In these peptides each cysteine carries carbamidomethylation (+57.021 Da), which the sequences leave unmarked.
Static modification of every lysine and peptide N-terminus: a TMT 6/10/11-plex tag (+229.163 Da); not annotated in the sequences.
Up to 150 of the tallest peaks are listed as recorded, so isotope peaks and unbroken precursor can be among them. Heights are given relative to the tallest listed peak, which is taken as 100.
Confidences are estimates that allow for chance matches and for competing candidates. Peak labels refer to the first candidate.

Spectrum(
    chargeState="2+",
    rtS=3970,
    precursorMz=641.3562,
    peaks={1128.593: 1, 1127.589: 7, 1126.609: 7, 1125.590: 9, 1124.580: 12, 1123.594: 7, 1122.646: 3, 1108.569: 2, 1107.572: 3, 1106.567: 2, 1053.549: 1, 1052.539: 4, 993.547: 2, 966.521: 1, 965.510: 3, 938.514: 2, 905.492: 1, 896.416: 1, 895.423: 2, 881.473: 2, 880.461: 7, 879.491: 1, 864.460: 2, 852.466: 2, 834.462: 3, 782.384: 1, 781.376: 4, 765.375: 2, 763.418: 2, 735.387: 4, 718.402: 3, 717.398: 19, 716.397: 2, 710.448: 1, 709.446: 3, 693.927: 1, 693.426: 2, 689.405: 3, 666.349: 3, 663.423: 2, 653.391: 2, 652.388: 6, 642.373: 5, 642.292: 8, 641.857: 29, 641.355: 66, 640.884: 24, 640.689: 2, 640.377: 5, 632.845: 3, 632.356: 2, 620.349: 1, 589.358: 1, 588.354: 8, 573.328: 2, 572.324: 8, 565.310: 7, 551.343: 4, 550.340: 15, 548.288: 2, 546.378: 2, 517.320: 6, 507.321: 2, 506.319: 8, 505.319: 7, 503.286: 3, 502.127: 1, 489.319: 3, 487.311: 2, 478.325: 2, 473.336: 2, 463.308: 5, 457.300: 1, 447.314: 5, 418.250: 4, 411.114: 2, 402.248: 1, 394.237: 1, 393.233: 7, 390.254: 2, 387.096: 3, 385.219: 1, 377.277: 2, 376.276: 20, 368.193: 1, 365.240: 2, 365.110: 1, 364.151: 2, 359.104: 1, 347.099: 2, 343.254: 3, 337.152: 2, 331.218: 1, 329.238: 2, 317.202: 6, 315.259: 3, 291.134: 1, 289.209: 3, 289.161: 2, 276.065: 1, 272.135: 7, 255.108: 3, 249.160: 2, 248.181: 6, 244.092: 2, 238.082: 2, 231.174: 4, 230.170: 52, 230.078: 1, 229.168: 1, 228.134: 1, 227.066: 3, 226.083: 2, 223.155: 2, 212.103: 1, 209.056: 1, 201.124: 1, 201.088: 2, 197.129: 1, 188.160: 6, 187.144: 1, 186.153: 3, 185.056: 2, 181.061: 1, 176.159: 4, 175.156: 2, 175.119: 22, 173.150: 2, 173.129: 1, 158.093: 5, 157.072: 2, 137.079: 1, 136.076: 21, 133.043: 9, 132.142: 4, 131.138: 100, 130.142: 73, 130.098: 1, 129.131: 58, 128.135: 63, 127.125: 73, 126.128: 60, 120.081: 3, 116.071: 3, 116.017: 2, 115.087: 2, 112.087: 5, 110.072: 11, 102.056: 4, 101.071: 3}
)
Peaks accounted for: y1 (175.12) | y2 (289.16) | y3 (402.25) | y4 (565.31) | y7 (864.46) | y8 (965.51) | b1 (317.20) | b2 (418.25) | b3 (517.32) | b4 (588.35) | b5 (717.40) | b6 (880.46) | b7 (993.55) | y1-NH3 (158.09) | y2-NH3 (272.14) | y3-NH3 (385.22) | y4-NH3 (548.29) | a1 (289.21) | a2 (390.25) | a3 (489.32) | a5 (689.41) | a6 (852.47) | precursor-H2O++ (632.36) | precursor-NH3++ (632.85) | precursor++ (641.36) | int(AEY) (364.15) | E immonium (102.06) | R-NH3 immonium (112.09) | Y immonium (136.08) | tag ion (230.17) | reporter (126.13) | reporter (127.13) | reporter (128.14) | reporter (129.13) | reporter (130.14) | reporter (131.14) | reporter M+1 (132.14) | Y immonium M+1 (137.08) | tag ion M+1 (231.17) | b4 M+1 (589.36) | precursor++ M+1 (641.86) | b5 M+1 (718.40) | y8 M+1 (966.52)
Ranked matches:
1. STVAEYLNR	almost certain
Mods: only the fixed ones
Elemental formula: C53[13C]4H93N14[15N]O18
Calculated monoisotopic mass: 1280.6928 Da
Precursor mass error: +4.0 ppm
Explained intensity: 67%
Bond coverage: 8 of 8
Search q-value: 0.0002
Precursor neutral mass: 1280.698 Da
Order not fixed by the main ion series: none

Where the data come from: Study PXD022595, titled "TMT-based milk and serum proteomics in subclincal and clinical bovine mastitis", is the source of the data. Species: Bos taurus. Experimental condition: material: serum. The enzyme used for digestion was trypsin. The spectra were recorded on Q Exactive.